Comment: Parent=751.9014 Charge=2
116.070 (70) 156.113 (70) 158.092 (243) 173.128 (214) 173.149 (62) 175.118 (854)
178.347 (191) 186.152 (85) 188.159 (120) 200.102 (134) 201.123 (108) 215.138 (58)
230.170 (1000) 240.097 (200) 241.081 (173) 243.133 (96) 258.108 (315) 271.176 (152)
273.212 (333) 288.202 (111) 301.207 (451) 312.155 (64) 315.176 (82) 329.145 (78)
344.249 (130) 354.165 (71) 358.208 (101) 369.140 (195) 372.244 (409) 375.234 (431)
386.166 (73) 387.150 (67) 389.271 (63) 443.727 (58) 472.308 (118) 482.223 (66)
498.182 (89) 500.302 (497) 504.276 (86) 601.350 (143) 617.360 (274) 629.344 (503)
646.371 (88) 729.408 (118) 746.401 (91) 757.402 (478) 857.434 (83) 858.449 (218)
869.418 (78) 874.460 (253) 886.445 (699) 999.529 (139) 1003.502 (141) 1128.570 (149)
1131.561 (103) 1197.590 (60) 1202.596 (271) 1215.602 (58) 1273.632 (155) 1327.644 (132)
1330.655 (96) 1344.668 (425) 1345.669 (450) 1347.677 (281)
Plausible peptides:
* [TMT6plex]-AAQEQELESLR - 0.99
Modified residues: a TMT 6/10/11-plex tag on the N-terminus
Precursor error: -3.8 ppm
Matched intensity: 78%
Cleavages seen: 10 of 10
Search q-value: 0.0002
Stretches of unproven order: none
Fragment annotation:
175.12  y1
288.20  y2
375.23  y3
504.28  y4
617.36  y5
746.40  y6
874.46  y7
1003.50  y8
1131.56  y9
1202.60  y10
301.21  b1
372.24  b2
500.30  b3
629.34  b4
757.40  b5
886.45  b6
999.53  b7
1128.57  b8
1215.60  b9
158.09  y1-NH3
271.18  y2-NH3
358.21  y3-NH3
857.43  y7-NH3
869.42  b6-NH3
1197.59  b9-H2O
273.21  a1
344.25  a2
472.31  a3
601.35  a4
729.41  a5
858.45  a6
173.13  int. SL-CO
200.10  int. AQ
201.12  int. SL
215.14  int. EL-CO
240.10  int. QE-H2O
243.13  int. EL
258.11  int. QE
329.15  int. AQE
369.14  int. EQE-H2O
386.17  int. QEQ
387.15  int. EQE
230.17  cleaved tag

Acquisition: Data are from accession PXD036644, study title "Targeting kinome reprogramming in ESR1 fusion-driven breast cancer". The study's record names Homo sapiens and Mus musculus. Cryo-pulverized tumors lysed in 8M urea, LysC/trypsin digested, TMT11 labelled, high-pH RP fractionated (96 to 25 fractions); Fe-NTA phosphopeptide enrichment; Easy-nLC 1200 with Orbitrap Fusion Lumos, HCD. Conditions of this sample: material: patient-derived xenograft tumor; clinical group: ER-positive breast cancer; fraction: 05. Proteins were proteolysed with trypsin. These are HCD spectra.